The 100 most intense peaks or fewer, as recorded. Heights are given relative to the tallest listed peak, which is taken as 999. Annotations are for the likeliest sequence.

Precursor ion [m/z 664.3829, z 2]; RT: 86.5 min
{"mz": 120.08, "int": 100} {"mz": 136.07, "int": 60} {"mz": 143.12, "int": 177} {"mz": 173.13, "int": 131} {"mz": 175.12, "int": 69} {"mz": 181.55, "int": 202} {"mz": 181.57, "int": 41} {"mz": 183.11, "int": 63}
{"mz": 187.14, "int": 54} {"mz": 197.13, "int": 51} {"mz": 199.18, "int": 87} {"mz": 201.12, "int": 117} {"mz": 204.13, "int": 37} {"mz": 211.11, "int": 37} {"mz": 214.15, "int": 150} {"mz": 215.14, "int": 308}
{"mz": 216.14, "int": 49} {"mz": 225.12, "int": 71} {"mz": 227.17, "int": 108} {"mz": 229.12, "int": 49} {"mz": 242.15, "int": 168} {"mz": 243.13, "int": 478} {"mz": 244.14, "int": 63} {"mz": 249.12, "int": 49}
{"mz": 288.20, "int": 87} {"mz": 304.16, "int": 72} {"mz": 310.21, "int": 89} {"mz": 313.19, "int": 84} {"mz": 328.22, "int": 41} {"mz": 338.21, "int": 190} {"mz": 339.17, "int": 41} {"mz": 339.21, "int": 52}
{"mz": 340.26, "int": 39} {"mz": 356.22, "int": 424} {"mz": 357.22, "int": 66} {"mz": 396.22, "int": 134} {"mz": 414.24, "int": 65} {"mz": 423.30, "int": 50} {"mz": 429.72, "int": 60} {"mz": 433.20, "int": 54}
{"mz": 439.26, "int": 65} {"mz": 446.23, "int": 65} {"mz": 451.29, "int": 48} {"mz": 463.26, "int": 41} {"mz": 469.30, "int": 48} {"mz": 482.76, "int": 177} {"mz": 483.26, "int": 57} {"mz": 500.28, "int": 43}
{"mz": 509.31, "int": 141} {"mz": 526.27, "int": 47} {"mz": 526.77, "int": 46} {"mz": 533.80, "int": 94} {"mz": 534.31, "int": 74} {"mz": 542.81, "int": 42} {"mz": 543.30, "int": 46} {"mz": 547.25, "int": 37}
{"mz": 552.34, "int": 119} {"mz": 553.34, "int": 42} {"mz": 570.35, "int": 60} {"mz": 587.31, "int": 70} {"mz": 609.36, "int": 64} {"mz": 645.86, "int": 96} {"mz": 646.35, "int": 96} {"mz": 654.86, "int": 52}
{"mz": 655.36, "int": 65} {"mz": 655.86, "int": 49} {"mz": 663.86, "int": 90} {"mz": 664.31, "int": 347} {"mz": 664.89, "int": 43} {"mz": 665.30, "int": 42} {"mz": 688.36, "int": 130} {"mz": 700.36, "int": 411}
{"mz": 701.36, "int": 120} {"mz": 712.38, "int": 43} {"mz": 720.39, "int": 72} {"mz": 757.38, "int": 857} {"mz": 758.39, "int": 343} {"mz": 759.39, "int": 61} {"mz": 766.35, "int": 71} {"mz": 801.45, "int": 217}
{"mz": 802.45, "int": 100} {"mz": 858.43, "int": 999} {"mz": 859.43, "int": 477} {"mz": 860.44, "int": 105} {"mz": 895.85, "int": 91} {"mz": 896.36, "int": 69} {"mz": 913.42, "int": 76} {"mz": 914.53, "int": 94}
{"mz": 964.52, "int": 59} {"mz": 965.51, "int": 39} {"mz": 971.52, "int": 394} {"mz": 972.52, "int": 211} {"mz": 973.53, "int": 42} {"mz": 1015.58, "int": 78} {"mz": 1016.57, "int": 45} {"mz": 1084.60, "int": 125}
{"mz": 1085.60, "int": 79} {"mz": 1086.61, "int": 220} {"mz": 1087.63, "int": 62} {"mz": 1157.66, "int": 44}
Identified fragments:
ion	m/z
y1 +R	175.12
y2 +L	288.20
y4 +PD	500.28
y5 +S	587.31
y6 +T	688.36
y7 +L	801.45
y8 +I	914.53
y9 +T	1015.58
y10 +A	1086.61
y11 +A	1157.66
b2 +(+57.02)-IA	242.15
b3 +A	313.19
b4 +T	414.24
b4-H2O	396.22
b5-H2O	509.31
a1	143.12
a2	214.15
y7 isotope	802.45
Sequence: (+57.02)-IAATILTSPDLR
Confidence in the match: 85%
Other possibilities: nothing close
PTMs: carbamidomethylation on the N-terminus
Mass error: +0.4 ppm
Intensity explained: 17%
Protein: Aspartate aminotransferase, mitochondrial (Got2, P05202)
Position in protein: 326-337
Stretches of unproven order: P9-D10

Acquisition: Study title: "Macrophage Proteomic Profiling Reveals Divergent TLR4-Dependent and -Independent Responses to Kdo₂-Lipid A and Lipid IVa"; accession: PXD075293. Sample from Mus musculus. Sample conditions: strain: immortalized bone-marrow-derived macrophages (iBMDM); material: cells; genotype: wild type; treatment: Pam3CSK4 priming then transfected Kdo2-lipid A (double stimulation); time: 6 h priming then 24 h transfection. Protein cleavage by trypsin. MS2 spectra: HCD, acquired on LTQ Orbitrap Elite.